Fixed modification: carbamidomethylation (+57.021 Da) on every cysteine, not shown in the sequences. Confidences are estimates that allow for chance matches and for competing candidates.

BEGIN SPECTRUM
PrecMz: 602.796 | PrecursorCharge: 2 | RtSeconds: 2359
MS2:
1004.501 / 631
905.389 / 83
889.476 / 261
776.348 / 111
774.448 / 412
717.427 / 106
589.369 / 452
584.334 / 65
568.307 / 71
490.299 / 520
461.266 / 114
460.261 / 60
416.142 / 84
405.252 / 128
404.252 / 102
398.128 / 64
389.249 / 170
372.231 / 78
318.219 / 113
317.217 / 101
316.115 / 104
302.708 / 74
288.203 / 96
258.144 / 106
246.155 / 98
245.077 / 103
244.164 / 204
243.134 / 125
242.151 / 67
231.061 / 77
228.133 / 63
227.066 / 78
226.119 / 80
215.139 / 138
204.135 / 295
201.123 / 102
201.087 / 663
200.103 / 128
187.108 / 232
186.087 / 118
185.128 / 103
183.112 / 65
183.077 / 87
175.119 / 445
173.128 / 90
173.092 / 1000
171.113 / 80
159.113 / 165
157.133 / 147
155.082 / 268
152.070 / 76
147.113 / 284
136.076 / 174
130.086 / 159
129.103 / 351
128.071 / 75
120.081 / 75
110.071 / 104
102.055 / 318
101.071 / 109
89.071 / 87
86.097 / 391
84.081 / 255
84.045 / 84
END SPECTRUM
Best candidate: AEDDGQVTTIR
Estimated probability: 99%
Close rivals: none
Calculated monoisotopic mass: 1203.5731 Da
Explained intensity: 58%
Bonds covered: 9 of 10
From protein: Up-regulated in Daf-2 domain-containing protein (pud-4, M1ZJ62)
Protein's organism: Caenorhabditis elegans
Residues the ladder does not order: A1-E2
Ions assigned: imm(E-H2O) = 84.045; imm(L/I) = 86.097; imm(Q) = 101.071; imm(E) = 102.055; a2 = 173.092; int. VT-CO = 173.128; y1 = 175.119; b2-H2O = 183.077; int. VT-H2O = 183.112; int. GQ = 186.087; b2 = 201.087; int. VT = 201.123; int. TI = 215.139; int. ED-H2O = 227.066; int. QV = 228.133; int. DD = 231.061; int. ED = 245.077; y2 = 288.203; b3 = 316.115; y3 = 389.249; int. DDGQ = 416.142; y4 = 490.299; y5 = 589.369; y6 = 717.427; y7 = 774.448; y8 = 889.476; y9 = 1004.501

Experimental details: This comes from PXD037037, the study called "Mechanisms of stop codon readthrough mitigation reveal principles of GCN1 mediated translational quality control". The study covers Caenorhabditis elegans and Homo sapiens. Digested with trypsin. Which instrument and fragmentation? Q Exactive HF and HCD.